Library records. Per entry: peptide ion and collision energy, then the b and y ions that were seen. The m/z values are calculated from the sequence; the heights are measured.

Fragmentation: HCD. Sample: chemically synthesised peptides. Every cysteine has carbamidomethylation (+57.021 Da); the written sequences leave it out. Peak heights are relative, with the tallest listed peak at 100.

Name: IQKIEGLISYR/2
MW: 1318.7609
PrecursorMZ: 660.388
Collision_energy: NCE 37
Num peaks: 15
175.1190 22 y1
242.1499 34 b2
338.1823 5 y2
370.2449 8 b3
425.2143 14 y3
448.2842 2 b8^2+
483.3289 12 b4
538.2984 13 y4
539.8164 10 y9^2+
651.3824 9 y5
708.4039 64 y6
837.4465 100 y7
950.5306 86 y8
1078.6255 58 y9
1206.6841 3 y10

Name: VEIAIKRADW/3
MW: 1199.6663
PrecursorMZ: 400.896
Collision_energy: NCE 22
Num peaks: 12
205.0972 5 y1
229.1183 18 b2
342.2024 1 b3
394.7243 4 y6^2+
430.2429 17 y7^2+
486.7849 90 y8^2+
498.7955 5 b9^2+
547.2623 2 y4
551.3062 100 y9^2+
675.3573 5 y5
788.4413 5 y6
859.4785 5 y7

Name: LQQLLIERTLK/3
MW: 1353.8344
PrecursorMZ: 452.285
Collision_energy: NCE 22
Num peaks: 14
147.1128 3 y1
242.1499 25 b2
259.1765 1 y4^2+
370.2085 3 b3
380.2398 3 y6^2+
436.7818 5 y7^2+
483.2926 2 b4
493.3239 14 y8^2+
557.3531 100 y9^2+
596.3766 1 b5
621.3824 41 y10^2+
646.3882 3 y5
759.4723 3 y6
872.5564 3 y7

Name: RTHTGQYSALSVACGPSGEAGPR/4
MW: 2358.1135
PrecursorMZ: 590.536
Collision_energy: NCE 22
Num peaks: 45
272.1717 4 y2
329.1932 13 y3
341.1750 2 b6^2+
385.6932 86 y8^2+
395.2150 2 b3
400.2303 15 y4
401.5353 7 b11^3+
414.2039 59 y9^2+
422.7067 3 b7^2+
434.5581 13 b12^3+
458.2371 61 b13^3+
466.2227 6 b8^2+
494.2193 59 y10^2+
501.7412 17 b9^2+
511.5807 5 b14^3+
529.2729 8 y5
529.7378 21 y11^2+
530.5878 8 b15^3+
558.2833 36 b10^2+
579.2720 9 y12^2+
586.2944 75 y6
591.9494 2 b17^3+
601.7993 74 b11^2+
622.7880 3 y13^2+
651.3335 34 b12^2+
673.3264 19 y7
677.6498 3 b20^3+
679.3301 2 y14^2+
681.3427 3 b6
686.8521 95 b13^2+
758.3646 5 y16^2+
766.8674 32 b14^2+
770.3792 100 y8
795.3781 43 b15^2+
827.4006 76 y9
844.4060 2 b7
887.4205 3 b17^2+
915.9312 2 b18^2+
980.4525 2 b19^2+
987.4313 37 y10
1002.4752 2 b9
1058.4684 8 y11
1115.5592 2 b10
1301.6597 1 b12
1372.6968 2 b13

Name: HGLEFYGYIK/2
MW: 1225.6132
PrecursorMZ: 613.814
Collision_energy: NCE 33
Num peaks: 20
147.1128 85 y1
195.0876 87 b2
260.1969 50 y2
308.1717 24 b3
374.1767 7 b6^2+
402.6874 10 b7^2+
423.2602 13 y3
437.2143 24 b4
480.2816 29 y4
484.2191 2 b8^2+
584.2827 31 b5
643.3450 21 y5
747.3461 20 b6
790.4134 22 y6
804.3675 92 b7
919.4560 23 y7
967.4308 100 b8
1032.5400 29 y8
1080.5149 22 b9
1089.5615 90 y9

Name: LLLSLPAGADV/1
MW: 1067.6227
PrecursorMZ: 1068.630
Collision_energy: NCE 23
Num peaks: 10
427.2915 5 b4
529.2617 100 y6
540.3755 8 b5
642.3457 8 y7
708.4655 3 b7
729.3777 6 y8
765.4869 2 b8
836.5240 6 b9
842.4618 4 y9
951.5510 6 b10

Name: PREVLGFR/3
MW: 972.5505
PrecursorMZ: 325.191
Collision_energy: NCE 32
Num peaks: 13
175.1190 55 y1
192.1055 16 b3^2+
241.6397 3 b4^2+
254.1611 47 b2
322.1874 13 y2
379.2088 100 y3
383.2037 72 b3
400.2267 2 b7^2+
438.7561 4 y7^2+
482.2722 35 b4
492.2929 28 y4
591.3613 2 y5
720.4039 1 y6

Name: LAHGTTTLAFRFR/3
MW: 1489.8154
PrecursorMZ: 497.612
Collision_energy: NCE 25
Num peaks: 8
185.1284 5 b2
322.1874 18 y2
506.2903 3 y8^2+
556.8142 13 y9^2+
585.3250 100 y10^2+
653.8544 38 y11^2+
689.3729 8 y12^2+
866.4730 3 b9

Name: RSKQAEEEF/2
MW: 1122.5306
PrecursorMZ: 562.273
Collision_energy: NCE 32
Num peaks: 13
166.0863 95 y1
244.1404 8 b2
286.1692 12 b5^2+
295.1288 8 y2
350.6905 22 b6^2+
372.2354 24 b3
415.2118 56 b7^2+
479.7331 94 b8^2+
500.2939 45 b4
571.3311 37 b5
700.3737 95 b6
829.4163 100 b7
958.4589 54 b8

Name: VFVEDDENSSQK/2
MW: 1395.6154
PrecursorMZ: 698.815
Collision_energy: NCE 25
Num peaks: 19
147.1128 3 y1
247.1441 100 b2
275.1714 2 y2
346.2125 20 b3
362.2034 5 y3
449.2354 5 y4
475.2551 6 b4
526.2123 2 y9^2+
563.2784 5 y5
575.7466 25 y10^2+
590.2820 2 b5
649.2808 13 y11^2+
692.3210 6 y6
705.3090 1 b6
807.3479 9 y7
922.3748 31 y8
1051.4175 51 y9
1150.4858 56 y10
1297.5543 4 y11

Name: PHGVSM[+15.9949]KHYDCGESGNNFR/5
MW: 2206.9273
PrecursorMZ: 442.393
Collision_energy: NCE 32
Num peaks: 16
175.1190 93 y1
235.1190 100 b2
292.1404 12 b3
322.1874 86 y2
390.1783 14 b10^3+
391.2088 14 b4
436.2303 81 y3
462.5290 5 b12^3+
527.2504 13 b9^2+
528.5601 4 y13^3+
550.2732 29 y4
584.7639 16 b10^2+
664.7792 5 b11^2+
693.2899 18 b12^2+
694.3267 5 y6
757.8112 8 b13^2+

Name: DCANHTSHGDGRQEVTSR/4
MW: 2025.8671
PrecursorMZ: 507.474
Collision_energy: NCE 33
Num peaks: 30
175.1190 6 y1
262.1510 2 y2
276.0649 31 b2
347.1020 3 b3
363.1987 7 y3
414.5376 24 y11^3+
443.5482 6 y12^3+
462.1749 3 b8^2+
462.2671 9 y4
466.7491 100 y8^2+
477.2308 12 y13^3+
490.6856 2 b9^2+
522.5430 2 b14^3+
522.9171 37 y14^3+
524.2625 11 y9^2+
548.1990 3 b10^2+
552.7733 78 y10^2+
560.9314 36 y15^3+
584.6105 98 y16^3+
589.2484 1 b16^3+
591.3097 3 y5
598.2038 3 b5
621.3027 24 y11^2+
637.9540 10 y17^3+
664.8187 36 y12^2+
699.2515 1 b6
715.3426 40 y13^2+
719.3682 4 y6
783.8720 7 y14^2+
786.2835 3 b7